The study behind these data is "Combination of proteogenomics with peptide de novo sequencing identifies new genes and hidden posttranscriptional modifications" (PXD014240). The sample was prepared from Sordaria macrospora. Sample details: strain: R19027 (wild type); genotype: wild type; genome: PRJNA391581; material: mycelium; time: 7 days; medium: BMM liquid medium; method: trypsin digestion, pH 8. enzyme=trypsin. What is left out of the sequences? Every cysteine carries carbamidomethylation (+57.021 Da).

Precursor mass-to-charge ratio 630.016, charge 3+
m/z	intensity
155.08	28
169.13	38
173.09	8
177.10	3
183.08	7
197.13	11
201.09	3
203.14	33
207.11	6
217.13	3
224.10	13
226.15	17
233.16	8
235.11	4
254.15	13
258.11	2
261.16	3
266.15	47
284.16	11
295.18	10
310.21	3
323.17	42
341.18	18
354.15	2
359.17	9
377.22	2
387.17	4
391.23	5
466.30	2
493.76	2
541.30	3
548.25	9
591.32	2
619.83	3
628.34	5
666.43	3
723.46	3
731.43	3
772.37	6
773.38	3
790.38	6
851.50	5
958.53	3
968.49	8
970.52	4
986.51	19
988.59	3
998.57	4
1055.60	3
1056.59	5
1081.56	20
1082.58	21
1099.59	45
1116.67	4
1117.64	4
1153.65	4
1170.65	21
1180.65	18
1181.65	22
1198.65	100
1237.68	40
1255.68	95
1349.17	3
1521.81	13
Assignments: 203.14 is y2; 201.09 is b2; 258.11 is b3; 790.38 is b7; 986.51 is b9; 493.76 is b9^2; 1099.59 is b10; 1198.65 is b11; 1255.68 is b12; 628.34 is b12^2; 183.08 is b2-H2O; 387.17 is b4-H2O; 772.37 is b7-H2O; 968.49 is b9-H2O; 541.30 is b10-H2O^2; 1180.65 is b11-H2O; 591.32 is b11-NH3^2; 1237.68 is b12-H2O; 619.83 is b12-NH3^2; 1521.81 is b15-NH3; 173.09 is a2; 155.08 is internal GP; 169.13 is internal PV-CO; 197.13 is internal PV; 207.11 is internal SF-CO; 233.16 is internal FL-CO; 235.11 is internal SF; 254.15 is internal VGP; 261.16 is internal FL; 266.15 is internal PVS-H2O; 284.16 is internal PVS; 310.21 is internal PVL; 341.18 is internal GPVS; 466.30 is internal PVLVG
Peptide: EAGFQTRPVLVGPVSFLA
Estimated probability: 90%
Modifications: none; Theoretical neutral mass: 1887.0254 Da; Share of listed intensity explained: 71%; Taxon: Sordaria macrospora; Neutral mass: 1887.026 Da; Termini: one end was not made by the enzyme